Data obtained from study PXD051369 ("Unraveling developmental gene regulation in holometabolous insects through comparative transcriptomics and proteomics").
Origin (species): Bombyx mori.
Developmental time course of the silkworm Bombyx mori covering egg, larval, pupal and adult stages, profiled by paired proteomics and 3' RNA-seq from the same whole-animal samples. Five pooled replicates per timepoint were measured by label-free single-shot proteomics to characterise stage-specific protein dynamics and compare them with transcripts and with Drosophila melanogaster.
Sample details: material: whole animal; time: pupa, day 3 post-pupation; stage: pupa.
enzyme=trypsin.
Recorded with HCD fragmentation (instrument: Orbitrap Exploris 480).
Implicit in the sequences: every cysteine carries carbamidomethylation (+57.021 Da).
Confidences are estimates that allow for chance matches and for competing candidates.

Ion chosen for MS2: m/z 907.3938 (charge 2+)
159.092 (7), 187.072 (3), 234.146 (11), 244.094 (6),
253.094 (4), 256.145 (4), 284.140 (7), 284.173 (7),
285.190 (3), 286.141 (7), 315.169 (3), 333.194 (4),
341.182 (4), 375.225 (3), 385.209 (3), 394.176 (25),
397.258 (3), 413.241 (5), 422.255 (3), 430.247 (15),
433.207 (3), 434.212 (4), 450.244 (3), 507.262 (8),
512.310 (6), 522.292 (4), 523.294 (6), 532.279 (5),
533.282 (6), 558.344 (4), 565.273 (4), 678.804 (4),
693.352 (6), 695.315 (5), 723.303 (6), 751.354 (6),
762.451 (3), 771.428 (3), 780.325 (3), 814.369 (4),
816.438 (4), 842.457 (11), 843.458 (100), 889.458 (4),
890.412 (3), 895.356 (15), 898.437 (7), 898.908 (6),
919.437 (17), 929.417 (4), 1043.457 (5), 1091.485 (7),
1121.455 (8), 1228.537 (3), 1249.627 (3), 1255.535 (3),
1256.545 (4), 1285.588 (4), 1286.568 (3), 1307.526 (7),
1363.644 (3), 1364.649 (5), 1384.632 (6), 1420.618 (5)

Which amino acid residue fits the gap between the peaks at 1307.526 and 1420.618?
The spacing comes out at 113.092. That corresponds to leucine or isoleucine (L/I), residue mass 113.084.

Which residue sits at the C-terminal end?
Lysine, symbol K.

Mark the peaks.
ion	m/z
y2 +SK	234.146
y3 +C	394.176
y4 +I	507.262
y7 +PEW	919.437
y9 +GD	1091.485
y10 +H	1228.537
y12(2+) +AG	678.804
y15(2+) +GVD	814.369
b2 +GE	187.072
b3 +G	244.094
b8	723.303
b9 +G	780.325
b10 +D	895.356
b12 +PE	1121.455
b13 +W	1307.526
b14 +I	1420.618
a8	695.315
int. EGV	286.141
W immonium	159.092

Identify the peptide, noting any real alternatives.
GEGVDAGHGDPEWICSK (99%)

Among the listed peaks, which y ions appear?
y2, y3, y4, y7, y9, y10, y12 and y15.